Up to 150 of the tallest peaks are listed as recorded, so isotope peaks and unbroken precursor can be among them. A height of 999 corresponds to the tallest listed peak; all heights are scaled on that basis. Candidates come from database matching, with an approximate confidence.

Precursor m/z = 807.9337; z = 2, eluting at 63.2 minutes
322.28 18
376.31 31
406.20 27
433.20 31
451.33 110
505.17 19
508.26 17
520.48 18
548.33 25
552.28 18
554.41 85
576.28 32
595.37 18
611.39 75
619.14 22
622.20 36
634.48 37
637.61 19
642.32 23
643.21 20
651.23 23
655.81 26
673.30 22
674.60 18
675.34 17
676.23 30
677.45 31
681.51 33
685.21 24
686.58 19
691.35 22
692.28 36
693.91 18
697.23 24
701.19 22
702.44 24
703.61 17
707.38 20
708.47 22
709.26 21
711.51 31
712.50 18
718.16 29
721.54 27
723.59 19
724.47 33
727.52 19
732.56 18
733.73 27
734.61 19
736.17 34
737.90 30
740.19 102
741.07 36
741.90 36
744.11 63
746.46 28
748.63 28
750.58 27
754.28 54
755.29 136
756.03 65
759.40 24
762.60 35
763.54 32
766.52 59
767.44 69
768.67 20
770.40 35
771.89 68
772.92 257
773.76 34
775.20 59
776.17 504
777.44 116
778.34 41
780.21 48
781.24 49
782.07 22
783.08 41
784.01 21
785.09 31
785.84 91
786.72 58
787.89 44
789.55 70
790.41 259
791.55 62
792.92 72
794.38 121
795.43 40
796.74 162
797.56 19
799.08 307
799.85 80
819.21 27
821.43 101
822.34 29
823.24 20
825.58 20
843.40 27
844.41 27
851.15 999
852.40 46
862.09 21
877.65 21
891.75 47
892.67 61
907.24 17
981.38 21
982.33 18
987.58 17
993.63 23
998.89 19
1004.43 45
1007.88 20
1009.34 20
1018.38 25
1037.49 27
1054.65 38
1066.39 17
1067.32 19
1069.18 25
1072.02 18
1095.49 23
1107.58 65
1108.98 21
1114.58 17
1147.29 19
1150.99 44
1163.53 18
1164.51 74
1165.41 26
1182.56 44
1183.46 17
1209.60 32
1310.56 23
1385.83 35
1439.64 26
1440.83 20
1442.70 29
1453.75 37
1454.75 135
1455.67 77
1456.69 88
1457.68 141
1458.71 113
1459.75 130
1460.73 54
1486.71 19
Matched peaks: {"406.20": "b1", "451.33": "y1", "611.39": "y2", "707.38": "y3-NH3", "724.47": "y3", "777.44": "b5-NH3", "778.34": "b5-NH3 isotope", "794.38": "b5", "795.43": "b5 isotope", "799.08": "p-H2O^2+", "821.43": "y4", "822.34": "y4 isotope", "1004.43": "b7", "1095.49": "y7", "1164.51": "b8", "1165.41": "b8 isotope", "1209.60": "y8"}
Ranking:
1. (+304.21)-TNGGC(+57.02)PIC(+57.02)K(+304.21) | 99%
Mods: a TMTpro tag on the N-terminus, carbamidomethylation on C5, carbamidomethylation on C8 and a TMTpro tag on K9
Bond coverage: 6 of 8
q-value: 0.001
Species: Homo sapiens

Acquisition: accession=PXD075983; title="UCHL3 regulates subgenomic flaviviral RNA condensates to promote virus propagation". Taxon: Homo sapiens. The study asks which host proteins associate with Zika virus subgenomic flaviviral RNA (sfRNA) during infection. HEK293 cells expressing a BoxB-tagged sfRNA or a control RNA motif together with the BASU biotin ligase were infected with Zika virus or mock-infected, and biotinylated proteins were captured on streptavidin and quantified by isobaric-labelled LC-MS/MS. Experimental condition: strain: HEK293; material: streptavidin pulldown of cell lysate; extract: biotinylated proteins (BASU proximity labelling, streptavidin enrichment); mixed conditions: ZIKV sfRNA-BoxB or control RNA motif, Zika virus or mock infection. The digestion used trypsin. MS/MS on Q Exactive HF, fragmentation by CID. Low-resolution MS/MS; allow 0.5 m/z on fragment masses.